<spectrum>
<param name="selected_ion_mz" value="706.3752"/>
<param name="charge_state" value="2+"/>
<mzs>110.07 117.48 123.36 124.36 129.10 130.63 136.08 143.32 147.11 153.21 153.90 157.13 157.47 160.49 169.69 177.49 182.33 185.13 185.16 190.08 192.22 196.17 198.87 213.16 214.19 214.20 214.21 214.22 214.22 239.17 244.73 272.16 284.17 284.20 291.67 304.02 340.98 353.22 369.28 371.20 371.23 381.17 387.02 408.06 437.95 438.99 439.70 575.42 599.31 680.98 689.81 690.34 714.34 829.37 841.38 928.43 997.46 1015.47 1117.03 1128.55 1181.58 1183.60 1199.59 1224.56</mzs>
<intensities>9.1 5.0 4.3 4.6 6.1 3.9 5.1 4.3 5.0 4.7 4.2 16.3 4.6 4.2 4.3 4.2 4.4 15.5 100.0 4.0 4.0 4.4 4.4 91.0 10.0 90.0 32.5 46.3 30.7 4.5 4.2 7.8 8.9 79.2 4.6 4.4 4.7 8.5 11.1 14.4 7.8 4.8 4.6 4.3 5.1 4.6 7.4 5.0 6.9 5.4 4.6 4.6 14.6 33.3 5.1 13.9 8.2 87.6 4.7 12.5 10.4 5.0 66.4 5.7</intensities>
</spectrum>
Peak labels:
  147.11 y1
  284.17 y2
  371.20 y3
  599.31 y5
  714.34 y6
  829.37 y7
  928.43 y8
  1015.47 y9
  1128.55 y10
  1199.59 y11
  213.16 b2
  284.20 b3
  129.10 y1-H2O
  997.46 y9-H2O
  1181.58 y11-H2O
  185.16 a2
  157.13 int IA-CO
  185.13 int IA
  272.16 int ALS
  371.23 int ALSV
  110.07 imm H
Putative peptide: VIALSVDDVESHK [confident]
Molecular formula: C61H102N16O22; Matched intensity: 61%; Cleavages seen: 10 of 12; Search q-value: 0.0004; Species: Synechocystis sp.; Precursor neutral mass: 1410.736 Da; Stretches of unproven order: V1-I2, V9-E10

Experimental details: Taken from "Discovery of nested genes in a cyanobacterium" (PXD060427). Source species: Synechocystis sp. PCC 6803. Sample details: strain: PCC 6803 wild type; material: cells; genotype: wild type carrying rhamnose-inducible FLAG-tagged protein plasmid; medium: CD medium, high-density cultivation; time: 24 h after rhamnose induction; extract: anti-FLAG co-immunoprecipitation eluate. The proteins underwent trypsin digestion. MS instrument: Q Exactive HF. Charge deconvolution was applied to those fragments whose charge was readable.